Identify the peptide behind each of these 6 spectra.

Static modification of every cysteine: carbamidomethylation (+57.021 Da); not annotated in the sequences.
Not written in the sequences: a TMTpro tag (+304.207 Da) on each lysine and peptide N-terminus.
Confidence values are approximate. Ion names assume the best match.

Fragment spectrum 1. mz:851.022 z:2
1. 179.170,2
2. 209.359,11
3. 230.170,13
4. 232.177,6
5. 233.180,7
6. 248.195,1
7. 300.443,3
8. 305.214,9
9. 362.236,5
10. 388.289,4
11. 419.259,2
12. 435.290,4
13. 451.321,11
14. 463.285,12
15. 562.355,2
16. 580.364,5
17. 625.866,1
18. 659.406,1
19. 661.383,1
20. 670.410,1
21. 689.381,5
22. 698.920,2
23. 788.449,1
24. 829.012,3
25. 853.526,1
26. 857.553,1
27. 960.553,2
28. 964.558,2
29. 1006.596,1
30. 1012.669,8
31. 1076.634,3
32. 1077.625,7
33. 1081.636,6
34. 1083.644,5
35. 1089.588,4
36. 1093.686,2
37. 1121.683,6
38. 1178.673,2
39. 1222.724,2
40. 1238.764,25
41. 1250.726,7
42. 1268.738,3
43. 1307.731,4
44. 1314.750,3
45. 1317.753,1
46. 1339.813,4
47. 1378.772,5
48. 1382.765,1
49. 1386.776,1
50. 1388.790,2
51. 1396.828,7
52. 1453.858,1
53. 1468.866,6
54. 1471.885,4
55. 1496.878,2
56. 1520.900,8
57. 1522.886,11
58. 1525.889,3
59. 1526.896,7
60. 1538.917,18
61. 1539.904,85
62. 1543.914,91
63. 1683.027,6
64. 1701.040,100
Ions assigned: y1 +K = 451.321; y2 +E = 580.364; y3 +K = 1012.669; y5 +PE = 1238.764; y6 +T = 1339.813; y6++ = 670.410; b1 +G = 362.236; b2 +T = 463.285; b4 +PE = 689.381; b5 +K = 1121.683; b6 +E = 1250.726; b6++ = 625.866; y2-H2O = 562.355; a2 = 435.290; a4 = 661.383; a5 = 1093.686; a6 = 1222.724; parent = 1701.040; tag ion = 305.214
Best match: GTPEKEK, 98%
Calculated mass: 1700.0290 Da | From protein: Sorbin and SH3 domain-containing protein 2 (SORBS2, O94875)

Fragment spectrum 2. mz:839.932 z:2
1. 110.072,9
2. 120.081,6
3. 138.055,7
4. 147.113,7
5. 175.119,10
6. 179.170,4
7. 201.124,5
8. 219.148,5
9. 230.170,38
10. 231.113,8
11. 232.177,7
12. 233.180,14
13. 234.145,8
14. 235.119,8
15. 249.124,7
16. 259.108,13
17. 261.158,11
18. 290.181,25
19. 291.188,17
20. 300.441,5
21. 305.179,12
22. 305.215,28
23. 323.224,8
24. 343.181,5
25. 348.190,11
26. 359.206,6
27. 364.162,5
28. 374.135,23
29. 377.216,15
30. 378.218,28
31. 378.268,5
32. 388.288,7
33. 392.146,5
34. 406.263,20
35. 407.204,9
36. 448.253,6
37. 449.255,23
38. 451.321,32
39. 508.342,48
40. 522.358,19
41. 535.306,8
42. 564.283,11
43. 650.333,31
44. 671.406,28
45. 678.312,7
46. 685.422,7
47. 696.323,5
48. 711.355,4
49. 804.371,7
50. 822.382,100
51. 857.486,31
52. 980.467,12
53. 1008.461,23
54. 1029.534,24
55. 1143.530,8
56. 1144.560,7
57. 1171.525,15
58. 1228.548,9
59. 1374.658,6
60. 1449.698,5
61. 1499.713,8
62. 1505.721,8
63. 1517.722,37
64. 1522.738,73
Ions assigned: y1 +K = 451.321; y2 +G = 508.342; y3 +Y = 671.406; y4 +W = 857.486; y6 +GD = 1029.534; y7 +D = 1144.560; b1 +T = 406.263; b2 +E = 535.306; b3 +D = 650.333; b5 +GD = 822.382; b6 +W = 1008.461; b7 +Y = 1171.525; b8 +G = 1228.548; b5-H2O = 804.371; a1 = 378.268; a6 = 980.467; a7 = 1143.530; tag ion = 305.215
Best match: TEDGDWYGK, 99%
Calculated mass: 1677.8495 Da

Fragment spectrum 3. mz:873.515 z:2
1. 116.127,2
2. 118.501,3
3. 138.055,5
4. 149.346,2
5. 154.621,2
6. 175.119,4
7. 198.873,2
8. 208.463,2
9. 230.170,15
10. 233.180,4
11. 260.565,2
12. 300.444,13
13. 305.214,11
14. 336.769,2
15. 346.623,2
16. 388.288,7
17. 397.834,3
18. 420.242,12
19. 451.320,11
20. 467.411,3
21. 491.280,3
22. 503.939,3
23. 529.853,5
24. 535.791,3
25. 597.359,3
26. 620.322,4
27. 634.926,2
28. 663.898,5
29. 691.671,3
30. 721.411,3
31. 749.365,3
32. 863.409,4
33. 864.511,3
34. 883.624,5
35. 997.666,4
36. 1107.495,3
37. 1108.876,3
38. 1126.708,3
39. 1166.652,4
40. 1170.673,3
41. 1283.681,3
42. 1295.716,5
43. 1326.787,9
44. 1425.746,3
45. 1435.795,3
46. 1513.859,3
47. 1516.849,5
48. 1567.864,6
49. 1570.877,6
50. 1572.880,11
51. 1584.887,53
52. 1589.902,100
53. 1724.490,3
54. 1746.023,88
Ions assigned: y1 +K = 451.320; y2 +K = 883.624; y3 +N = 997.666; y4 +E = 1126.708; y6 +AE = 1326.787; y6++ = 663.898; b1 +D = 420.242; b2 +A = 491.280; b3 +E = 620.322; b4 +E = 749.365; b5 +N = 863.409; b6 +K = 1295.716; parent-H2O++ = 864.511; parent = 1746.023; tag ion = 305.214
Best match: DAEENKK, 90%
Calculated mass: 1745.0141 Da | From protein: Caldesmon (CALD1, Q05682)

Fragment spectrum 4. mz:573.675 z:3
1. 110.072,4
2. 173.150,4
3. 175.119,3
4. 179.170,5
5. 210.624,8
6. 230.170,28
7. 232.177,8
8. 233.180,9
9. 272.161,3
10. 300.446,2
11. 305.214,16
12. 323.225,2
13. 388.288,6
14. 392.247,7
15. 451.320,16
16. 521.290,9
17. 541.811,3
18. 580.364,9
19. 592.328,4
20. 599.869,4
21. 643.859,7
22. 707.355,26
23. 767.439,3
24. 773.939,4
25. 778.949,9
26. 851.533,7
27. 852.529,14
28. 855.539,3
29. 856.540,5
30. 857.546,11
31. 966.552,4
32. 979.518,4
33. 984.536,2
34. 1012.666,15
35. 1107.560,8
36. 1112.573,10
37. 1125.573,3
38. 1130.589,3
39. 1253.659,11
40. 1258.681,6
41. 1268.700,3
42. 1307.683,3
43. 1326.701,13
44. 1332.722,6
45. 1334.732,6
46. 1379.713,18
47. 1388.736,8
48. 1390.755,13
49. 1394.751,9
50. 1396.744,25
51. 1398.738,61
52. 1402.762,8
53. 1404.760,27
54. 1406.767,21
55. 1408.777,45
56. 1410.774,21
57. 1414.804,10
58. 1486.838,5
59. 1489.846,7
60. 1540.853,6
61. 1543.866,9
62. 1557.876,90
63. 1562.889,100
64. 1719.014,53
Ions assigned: y1 +K = 451.320; y2 +E = 580.364; y3 +K = 1012.666; y5++ +AD = 599.869; b1 +S = 392.247; b2 +E = 521.290; b3 +A = 592.328; b4 +D = 707.355; b6 +KE = 1268.700; parent = 1719.014; tag ion = 305.214
Best match: SEADKEK, 90%
Calculated mass: 1718.0032 Da | From protein: Reticulophagy regulator 1 (RETREG1, Q9H6L5)

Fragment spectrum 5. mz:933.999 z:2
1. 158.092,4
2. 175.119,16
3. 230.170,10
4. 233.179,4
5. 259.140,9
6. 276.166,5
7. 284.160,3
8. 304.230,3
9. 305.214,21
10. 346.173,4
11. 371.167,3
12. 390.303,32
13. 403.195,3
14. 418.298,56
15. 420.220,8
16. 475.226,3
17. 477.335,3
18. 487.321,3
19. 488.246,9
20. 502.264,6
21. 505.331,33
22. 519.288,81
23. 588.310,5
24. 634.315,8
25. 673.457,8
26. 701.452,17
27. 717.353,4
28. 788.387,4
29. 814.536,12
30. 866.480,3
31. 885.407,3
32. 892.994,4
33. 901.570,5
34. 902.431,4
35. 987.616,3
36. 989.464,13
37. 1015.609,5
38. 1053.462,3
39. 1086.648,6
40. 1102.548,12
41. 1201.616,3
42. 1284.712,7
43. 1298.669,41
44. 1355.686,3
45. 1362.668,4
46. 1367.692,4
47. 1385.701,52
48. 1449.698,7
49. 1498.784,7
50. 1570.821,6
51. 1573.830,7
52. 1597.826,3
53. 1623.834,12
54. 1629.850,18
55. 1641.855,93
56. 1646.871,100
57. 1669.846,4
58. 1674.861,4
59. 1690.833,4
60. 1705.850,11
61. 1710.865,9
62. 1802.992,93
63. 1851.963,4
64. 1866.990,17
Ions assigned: y1 +R = 175.119; y2 +T = 276.166; y4 +GS = 420.220; y5 +V = 519.288; y6 +D = 634.315; y10 = 1053.462; y13 +PVL = 1362.668; y14 +S = 1449.698; b1 +I = 418.298; b2 +S = 505.331; b4 +PV = 701.452; b5 +L = 814.536; b6 +S = 901.570; b7 +N = 1015.609; b8 +A = 1086.648; y1-NH3 = 158.092; y2-NH3 = 259.140; y3-NH3 = 346.173; y4-NH3 = 403.195; y5-NH3 = 502.264; y7-CH4SO = 717.353; y8-CH4SO = 788.387; y9-CH4SO = 902.431; y10-CH4SO = 989.464; y11-CH4SO = 1102.548; y12-CH4SO = 1201.616; y13-CH4SO = 1298.669; y14-CH4SO = 1385.701; b2-H2O = 487.321; b10-CH4SO = 1284.712; b13-H2O = 1573.830; b14-H2O = 1674.861; a1 = 390.303; a2 = 477.335; a4 = 673.457; a7 = 987.616; parent = 1866.990; internal SPV = 284.160; tag ion = 305.214
Best match: ISPVLSNAM(+15.99)DVGSTR, 99%
Calculated mass: 1865.9842 Da | From protein: Coiled-coil domain-containing protein 141 (CCDC141, Q6ZP82)

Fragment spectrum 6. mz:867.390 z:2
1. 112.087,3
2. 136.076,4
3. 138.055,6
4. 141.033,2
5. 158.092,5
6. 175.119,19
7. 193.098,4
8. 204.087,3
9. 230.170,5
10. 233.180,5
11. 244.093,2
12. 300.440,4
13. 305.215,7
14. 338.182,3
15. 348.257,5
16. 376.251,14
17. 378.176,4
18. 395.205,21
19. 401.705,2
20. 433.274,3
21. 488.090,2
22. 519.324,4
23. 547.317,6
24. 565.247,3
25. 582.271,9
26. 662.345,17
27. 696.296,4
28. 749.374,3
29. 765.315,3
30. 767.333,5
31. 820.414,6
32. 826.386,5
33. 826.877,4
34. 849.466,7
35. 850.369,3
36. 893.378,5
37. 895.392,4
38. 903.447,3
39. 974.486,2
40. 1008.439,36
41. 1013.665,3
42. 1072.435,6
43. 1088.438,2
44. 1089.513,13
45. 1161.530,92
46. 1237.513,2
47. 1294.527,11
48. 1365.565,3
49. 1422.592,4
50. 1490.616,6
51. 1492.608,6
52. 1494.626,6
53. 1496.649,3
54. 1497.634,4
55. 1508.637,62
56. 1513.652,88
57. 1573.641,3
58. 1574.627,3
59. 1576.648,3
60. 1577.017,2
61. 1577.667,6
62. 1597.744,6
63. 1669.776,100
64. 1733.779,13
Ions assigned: y1 +R = 175.119; y2 +Y = 338.182; y3 +G = 395.205; y6 +DGE = 696.296; y7 +A = 767.333; y10 +SAM(+15.99) = 1072.435; b1 +A = 376.251; b2 +G = 433.274; b3 +N = 547.317; b4 +D = 662.345; b5 +S = 749.374; b6 +A = 820.414; y1-NH3 = 158.092; y3-NH3 = 378.176; y8-CH4SO = 850.369; y10-CH4SO = 1008.439; y12-CH4SO = 1237.513; y13-CH4SO = 1294.527; b7-CH4SO = 903.447; b8-CH4SO = 974.486; b9-CH4SO = 1089.513; a1 = 348.257; a3 = 519.324; parent = 1733.779; Imm-R-NH3 = 112.087; Imm-Y = 136.076; tag ion = 305.215
Best match: AGNDSAM(+15.99)ADGEGYR, 99%
Calculated mass: 1732.7647 Da | From protein: Acyl-coenzyme A thioesterase 11 (ACOT11, Q8WXI4)

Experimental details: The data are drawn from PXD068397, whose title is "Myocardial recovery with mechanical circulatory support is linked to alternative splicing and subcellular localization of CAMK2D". Species of origin: Homo sapiens. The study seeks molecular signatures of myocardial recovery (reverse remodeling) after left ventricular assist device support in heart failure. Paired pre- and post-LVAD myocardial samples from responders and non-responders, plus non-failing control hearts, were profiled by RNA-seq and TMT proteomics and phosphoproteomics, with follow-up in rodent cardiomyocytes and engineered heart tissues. Proteolysis: trypsin. For these measurements the instrument was Q Exactive HF-X. Charge deconvolution was applied to those fragments whose charge was readable.